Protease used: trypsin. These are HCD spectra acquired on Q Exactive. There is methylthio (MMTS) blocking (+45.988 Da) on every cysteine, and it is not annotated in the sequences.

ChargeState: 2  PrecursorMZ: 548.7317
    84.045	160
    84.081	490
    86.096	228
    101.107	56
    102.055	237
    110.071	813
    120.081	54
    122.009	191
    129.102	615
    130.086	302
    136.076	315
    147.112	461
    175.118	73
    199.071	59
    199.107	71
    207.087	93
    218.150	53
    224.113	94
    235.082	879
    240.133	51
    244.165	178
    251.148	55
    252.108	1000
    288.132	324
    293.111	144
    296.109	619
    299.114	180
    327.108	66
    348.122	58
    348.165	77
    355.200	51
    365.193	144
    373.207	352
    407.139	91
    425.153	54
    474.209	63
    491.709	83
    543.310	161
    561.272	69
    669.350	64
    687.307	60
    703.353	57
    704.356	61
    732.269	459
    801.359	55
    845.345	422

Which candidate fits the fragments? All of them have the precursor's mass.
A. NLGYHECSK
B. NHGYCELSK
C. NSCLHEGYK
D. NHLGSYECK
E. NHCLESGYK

Answer: D

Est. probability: 0.99
Fragment ions: y1 +K (147.11) | y2 +C (296.11) | y3 +E (425.15) | y6 +GSY (732.27) | y7 +L (845.35) | y8^2 +H (491.71) | b2 +NH (252.11) | b3 +L (365.19) | b7 (801.36) | y1-H2O (129.10) | y1-NH3 (130.09) | y3-H2O (407.14) | b2-NH3 (235.08) | b3-NH3 (348.17) | a2 (224.11) | internal-HL (251.15) | internal-YE (293.11) | imm(E-H2O) (84.05) | imm(K-NH3) (84.08) | imm(L/I) (86.10) | imm(K) (101.11) | imm(E) (102.06) | imm(H) (110.07) | imm(Y) (136.08)